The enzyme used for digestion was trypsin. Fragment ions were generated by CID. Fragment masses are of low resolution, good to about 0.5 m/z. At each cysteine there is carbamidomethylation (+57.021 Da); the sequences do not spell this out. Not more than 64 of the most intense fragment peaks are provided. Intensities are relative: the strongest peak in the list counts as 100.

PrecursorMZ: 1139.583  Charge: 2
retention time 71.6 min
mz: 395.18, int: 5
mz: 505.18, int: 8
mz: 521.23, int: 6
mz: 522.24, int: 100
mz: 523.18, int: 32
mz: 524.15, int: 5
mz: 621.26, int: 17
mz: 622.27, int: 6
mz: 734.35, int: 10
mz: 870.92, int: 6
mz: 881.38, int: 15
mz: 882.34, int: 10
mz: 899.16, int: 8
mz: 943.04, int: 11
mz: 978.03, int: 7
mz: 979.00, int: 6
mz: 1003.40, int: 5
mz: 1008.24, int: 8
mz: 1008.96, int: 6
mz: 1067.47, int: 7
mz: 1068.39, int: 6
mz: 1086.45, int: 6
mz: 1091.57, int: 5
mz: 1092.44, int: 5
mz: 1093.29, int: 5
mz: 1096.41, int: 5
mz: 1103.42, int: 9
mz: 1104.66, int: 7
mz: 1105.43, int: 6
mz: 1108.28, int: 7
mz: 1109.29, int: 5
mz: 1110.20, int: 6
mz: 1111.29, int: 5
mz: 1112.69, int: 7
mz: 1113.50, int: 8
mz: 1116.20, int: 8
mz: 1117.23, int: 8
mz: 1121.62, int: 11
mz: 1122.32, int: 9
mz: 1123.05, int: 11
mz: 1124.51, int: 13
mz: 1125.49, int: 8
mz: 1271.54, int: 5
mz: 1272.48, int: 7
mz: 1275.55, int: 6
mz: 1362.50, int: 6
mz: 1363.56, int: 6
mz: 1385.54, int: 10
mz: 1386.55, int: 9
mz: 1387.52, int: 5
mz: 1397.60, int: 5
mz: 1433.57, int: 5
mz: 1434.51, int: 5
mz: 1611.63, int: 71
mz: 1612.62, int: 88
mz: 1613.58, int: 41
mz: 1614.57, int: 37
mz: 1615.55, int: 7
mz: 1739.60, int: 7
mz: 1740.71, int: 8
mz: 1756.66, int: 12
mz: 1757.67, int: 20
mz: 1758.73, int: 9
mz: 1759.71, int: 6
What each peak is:
mz,ion
522.24,y4
621.26,y5
734.35,y6
881.38,y7
1067.47,y9
1124.51,y10
1271.54,y11
1385.54,y12
1611.63,y14
978.03,y18++
395.18,b4
1397.60,b14
505.18,y4-NH3
521.23,b6-H2O
523.18,y4 M+1
622.27,y5 M+1
882.34,y7 M+1
1125.49,y10 M+1
1386.55,y12 M+1
1612.62,y14 M+1
Putative IDs:
* (-17.03)-QLVASGKPENFGGEFLVPSYR (very high)
Mods: cyclisation to pyroglutamate on the N-terminus | Elemental formula: C105H156N26O31 | Calculated mass: 2277.1430 Da | Matched intensity: 53% | Backbone bonds with an ion: 11 of 20 | Precursor neutral mass: 2277.151 Da | Order not shown by the fragments: Q1-V3, S5-K7, P8-E9, G13-E14, P18-R21